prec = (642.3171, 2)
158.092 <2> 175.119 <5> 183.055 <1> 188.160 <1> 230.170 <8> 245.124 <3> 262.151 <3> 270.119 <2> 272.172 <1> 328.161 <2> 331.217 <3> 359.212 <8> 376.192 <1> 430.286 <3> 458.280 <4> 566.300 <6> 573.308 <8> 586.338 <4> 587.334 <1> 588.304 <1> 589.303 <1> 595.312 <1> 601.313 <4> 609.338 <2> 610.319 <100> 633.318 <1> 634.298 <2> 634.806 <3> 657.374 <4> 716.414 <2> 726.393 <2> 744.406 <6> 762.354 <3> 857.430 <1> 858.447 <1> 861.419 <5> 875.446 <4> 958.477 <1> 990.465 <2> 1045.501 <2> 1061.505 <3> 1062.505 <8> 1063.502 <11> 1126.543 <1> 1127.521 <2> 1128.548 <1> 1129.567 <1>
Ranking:
1. (tmt)-EVQASMM(ox)SR - firm, 98%
Elemental formula: C48[13C]4H91N14[15N]O18S2; Precursor mass error: -1.2 ppm; Share of listed intensity explained: 71%; Backbone bonds with an ion: 8 of 8; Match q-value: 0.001; Order not fixed by the main ion series: none
Identified fragments: 158.092 = y1-NH3; 175.119 = y1; 230.170 = cleaved tag; 245.124 = y2-NH3; 262.151 = y2; 331.217 = a1; 359.212 = b1; 430.286 = a2; 458.280 = b2; 586.338 = b3; 610.319 = prec-CH4SO^2; 634.298 = y6-CH4SO; 657.374 = b4; 716.414 = a5; 726.393 = b5-H2O; 744.406 = b5; 762.354 = y7-CH4SO; 857.430 = b6-H2O; 861.419 = y8-CH4SO; 875.446 = b6; 958.477 = b7-CH4SO

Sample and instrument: Organisms in this study: Homo sapiens and Mus musculus. Experimental condition: method: TMT isobaric labelling, high pH reversed-phase fractionation, nanoLC-MS/MS DDA; fraction: fraction 7. Proteolytic enzyme: trypsin. The peptide ions were fragmented by HCD.